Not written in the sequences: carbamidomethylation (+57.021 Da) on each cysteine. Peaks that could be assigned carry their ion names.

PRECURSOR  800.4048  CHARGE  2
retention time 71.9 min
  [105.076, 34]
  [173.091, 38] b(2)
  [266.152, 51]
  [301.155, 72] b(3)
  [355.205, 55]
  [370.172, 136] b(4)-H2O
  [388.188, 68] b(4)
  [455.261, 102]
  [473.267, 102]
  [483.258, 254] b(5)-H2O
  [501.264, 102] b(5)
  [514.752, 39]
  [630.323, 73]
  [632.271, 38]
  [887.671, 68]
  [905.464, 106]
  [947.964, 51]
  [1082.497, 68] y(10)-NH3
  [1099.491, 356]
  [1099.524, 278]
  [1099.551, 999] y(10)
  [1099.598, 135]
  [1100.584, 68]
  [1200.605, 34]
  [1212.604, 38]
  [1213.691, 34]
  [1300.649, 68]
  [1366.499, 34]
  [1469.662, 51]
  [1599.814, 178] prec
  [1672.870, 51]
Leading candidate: TAQSIPPGIMDNVEK (probable)
Modified residues: none; Theoretical neutral mass: 1598.7974 Da; Error: -1.5 ppm; Share of listed intensity explained: 51%; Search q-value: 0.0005; Protein: Autophagy-related protein 9 (D915_003289, A0A4E0RUF8); Residues: 773-787; Taxon: Fasciola hepatica; Observed mass: 1598.795 Da; Residues whose order the peaks leave open: T1-A2, P6-K15

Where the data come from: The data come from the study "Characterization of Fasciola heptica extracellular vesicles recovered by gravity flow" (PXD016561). Sample species: Fasciola hepatica. Sample details: material: extracellular vesicles from excretory-secretory products; time: adult stage, 5 h culture; extract: gravity flow dialysis isolation. The proteins had been digested by trypsin.